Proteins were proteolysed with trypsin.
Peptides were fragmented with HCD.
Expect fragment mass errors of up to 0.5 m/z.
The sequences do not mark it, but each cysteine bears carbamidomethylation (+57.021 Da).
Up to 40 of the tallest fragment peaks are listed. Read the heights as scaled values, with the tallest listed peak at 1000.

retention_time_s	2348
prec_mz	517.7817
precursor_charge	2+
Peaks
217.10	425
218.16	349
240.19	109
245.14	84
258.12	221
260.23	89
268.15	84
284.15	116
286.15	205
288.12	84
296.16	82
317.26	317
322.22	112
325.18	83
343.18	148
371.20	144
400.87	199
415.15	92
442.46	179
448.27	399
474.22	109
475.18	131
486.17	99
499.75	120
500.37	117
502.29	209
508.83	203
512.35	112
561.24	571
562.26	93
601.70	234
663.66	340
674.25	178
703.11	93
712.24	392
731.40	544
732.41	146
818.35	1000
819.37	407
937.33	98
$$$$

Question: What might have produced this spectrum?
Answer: DTSGLLMVAK
Confidence in the match: 0.99
Lower-ranked matches: -

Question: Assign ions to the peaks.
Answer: y2 at 218.16; y3 at 317.26; y4 at 448.27; y5 at 561.24; y7 at 731.40; y8 at 818.35; b2 at 217.10; b5 at 474.22; b3-H2O at 286.15; b4-H2O at 343.18; p-H2O++ at 508.83; y5 13C at 562.26; y7 13C at 732.41; y8 13C at 819.37

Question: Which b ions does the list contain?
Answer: b2 and b5.

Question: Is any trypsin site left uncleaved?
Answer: None present.